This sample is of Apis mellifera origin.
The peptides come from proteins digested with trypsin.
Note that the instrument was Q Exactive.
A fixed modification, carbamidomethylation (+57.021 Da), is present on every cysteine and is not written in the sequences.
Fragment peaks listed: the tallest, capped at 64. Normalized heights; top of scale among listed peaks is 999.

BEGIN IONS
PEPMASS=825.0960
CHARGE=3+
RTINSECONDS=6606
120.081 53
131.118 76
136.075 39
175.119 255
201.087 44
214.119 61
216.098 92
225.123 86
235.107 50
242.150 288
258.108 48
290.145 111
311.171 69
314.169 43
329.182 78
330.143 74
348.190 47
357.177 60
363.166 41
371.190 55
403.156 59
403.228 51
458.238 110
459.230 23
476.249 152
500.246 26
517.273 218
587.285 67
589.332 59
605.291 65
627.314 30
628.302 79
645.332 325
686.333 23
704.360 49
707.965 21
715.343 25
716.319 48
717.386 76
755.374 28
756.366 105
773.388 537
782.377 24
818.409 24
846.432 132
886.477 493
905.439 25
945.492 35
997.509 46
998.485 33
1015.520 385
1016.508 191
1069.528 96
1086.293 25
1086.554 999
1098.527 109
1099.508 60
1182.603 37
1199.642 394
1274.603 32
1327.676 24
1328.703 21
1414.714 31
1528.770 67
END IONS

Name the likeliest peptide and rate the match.
IQSFIQEVNSQIAELQQNLDR
Certainty: 99%

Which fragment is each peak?
imm. F (120.08), y(1) (175.12), int(AE) (201.09), int(VN) (214.12), int(QS) (216.10), b(2)-NH3 (225.12), int(SF) (235.11), b(2) (242.15), int(QE) (258.11), y(2) (290.15), b(3)-H2O (311.17), int(IAE) (314.17), b(3) (329.18), int(NSQ) (330.14), int(SFI) (348.19), int(QEV) (357.18), int(QSF) (363.17), int(IQE) (371.19), y(3) (403.23), b(4)-H2O (458.24), b(4)-NH3 (459.23), b(4) (476.25), y(4)-NH3 (500.25), y(4) (517.27), b(5) (589.33), y(5)-H2O (627.31), y(5)-NH3 (628.30), y(5) (645.33), b(6) (717.39), y(6)-H2O (755.37), y(6)-NH3 (756.37), y(6) (773.39), b(7) (846.43), y(7) (886.48), b(8) (945.49), y(8)-H2O (997.51), y(8)-NH3 (998.49), y(8) (1015.52), y(9)-NH3 (1069.53), y(9) (1086.55), y(10)-NH3 (1182.60), y(10) (1199.64), y(12) (1414.71), y(13) (1528.77)

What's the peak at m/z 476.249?
m/z 476.249 represents b(4), namely the first 4 residues (IQSF), charge 1+.

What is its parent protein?
ATP synthase subunit d, mitochondrial (LOC410557, A0A7M7GTN2), residues 99 to 119.

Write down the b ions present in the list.
b2, b3, b4, b5, b6, b7 and b8.

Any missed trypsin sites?
None.